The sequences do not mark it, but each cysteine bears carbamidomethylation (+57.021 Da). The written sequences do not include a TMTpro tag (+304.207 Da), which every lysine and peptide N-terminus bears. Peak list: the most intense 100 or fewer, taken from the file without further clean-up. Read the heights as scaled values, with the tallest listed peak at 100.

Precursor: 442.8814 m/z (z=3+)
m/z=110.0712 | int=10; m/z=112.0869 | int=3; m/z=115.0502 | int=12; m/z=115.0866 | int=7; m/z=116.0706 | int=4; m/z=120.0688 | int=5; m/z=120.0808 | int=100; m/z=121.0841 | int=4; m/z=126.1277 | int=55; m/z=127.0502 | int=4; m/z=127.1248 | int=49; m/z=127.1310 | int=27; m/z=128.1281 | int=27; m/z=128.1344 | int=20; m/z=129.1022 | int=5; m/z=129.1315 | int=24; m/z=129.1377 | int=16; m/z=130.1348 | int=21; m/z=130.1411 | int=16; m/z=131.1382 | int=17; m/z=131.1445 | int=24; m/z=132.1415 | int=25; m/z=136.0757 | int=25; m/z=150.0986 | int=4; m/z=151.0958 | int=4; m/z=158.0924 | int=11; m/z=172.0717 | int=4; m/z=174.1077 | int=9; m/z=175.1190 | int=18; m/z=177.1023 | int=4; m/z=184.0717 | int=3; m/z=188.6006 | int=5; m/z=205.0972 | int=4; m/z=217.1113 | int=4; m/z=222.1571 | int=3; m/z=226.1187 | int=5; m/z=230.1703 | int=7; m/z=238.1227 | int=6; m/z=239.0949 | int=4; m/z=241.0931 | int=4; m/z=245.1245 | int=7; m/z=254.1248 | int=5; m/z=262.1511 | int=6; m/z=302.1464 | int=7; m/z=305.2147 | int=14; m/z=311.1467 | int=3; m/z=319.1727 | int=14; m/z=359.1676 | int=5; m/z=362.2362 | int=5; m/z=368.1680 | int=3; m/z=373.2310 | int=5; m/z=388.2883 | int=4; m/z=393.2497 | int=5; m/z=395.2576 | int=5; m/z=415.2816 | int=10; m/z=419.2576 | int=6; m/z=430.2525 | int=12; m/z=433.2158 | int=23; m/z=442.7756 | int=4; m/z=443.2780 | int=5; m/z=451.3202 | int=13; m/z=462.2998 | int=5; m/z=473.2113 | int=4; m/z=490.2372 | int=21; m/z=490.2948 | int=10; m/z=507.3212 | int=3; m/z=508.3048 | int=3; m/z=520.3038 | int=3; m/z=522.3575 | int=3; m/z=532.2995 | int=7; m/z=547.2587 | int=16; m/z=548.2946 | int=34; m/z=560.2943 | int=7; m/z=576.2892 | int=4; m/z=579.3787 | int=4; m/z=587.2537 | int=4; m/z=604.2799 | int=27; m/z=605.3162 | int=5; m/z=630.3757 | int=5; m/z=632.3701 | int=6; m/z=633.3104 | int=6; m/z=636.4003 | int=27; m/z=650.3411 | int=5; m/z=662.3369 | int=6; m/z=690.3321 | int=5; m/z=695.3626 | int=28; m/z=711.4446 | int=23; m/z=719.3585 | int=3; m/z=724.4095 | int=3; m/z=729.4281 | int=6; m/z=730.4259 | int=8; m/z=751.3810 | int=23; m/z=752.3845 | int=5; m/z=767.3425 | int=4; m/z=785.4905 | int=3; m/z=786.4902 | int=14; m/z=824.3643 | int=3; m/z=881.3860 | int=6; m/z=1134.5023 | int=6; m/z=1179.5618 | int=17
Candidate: GGGSCGGGGGGSR - probable
Calculated mass: 1325.6067 Da
Error: +11.8 ppm
Share of listed intensity explained: 47%
Cleavages seen: 10 of 12
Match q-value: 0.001
Protein: Putative ATP-dependent RNA helicase DHX57 (Dhx57, Q6P5D3)
Residues: 40-52
Taxon: Mus musculus
Neutral mass: 1325.622 Da
Order not fixed by the main ion series: G3-C5
Peak assignments:
175.1190	y1
262.1511	y2
319.1727	y3
188.6006	y4 2+
433.2158	y5
217.1113	y5 2+
490.2372	y6
547.2587	y7
604.2799	y8
362.2362	b1
419.2576	b2
158.0924	y1-NH3
245.1245	y2-NH3
302.1464	y3-NH3
359.1676	y4-NH3
473.2113	y6-NH3
587.2537	y8-NH3
1134.5023	b12-H2O
172.0717	internal GGG
112.0869	Imm-R-NH3
305.2147	tag ion
126.1277	reporter ion
127.1248	reporter ion
127.1310	reporter ion
128.1281	reporter ion
128.1344	reporter ion
129.1315	reporter ion
129.1377	reporter ion
130.1348	reporter ion
130.1411	reporter ion
131.1382	reporter ion
131.1445	reporter ion
132.1415	reporter ion

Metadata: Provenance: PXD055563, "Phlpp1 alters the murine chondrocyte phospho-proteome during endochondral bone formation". Biological source: Mus musculus. Conditions of this sample: material: chondrocytes; extract: total protein (unenriched); fraction: 08. Digested with trypsin. The data come from Orbitrap Fusion Lumos.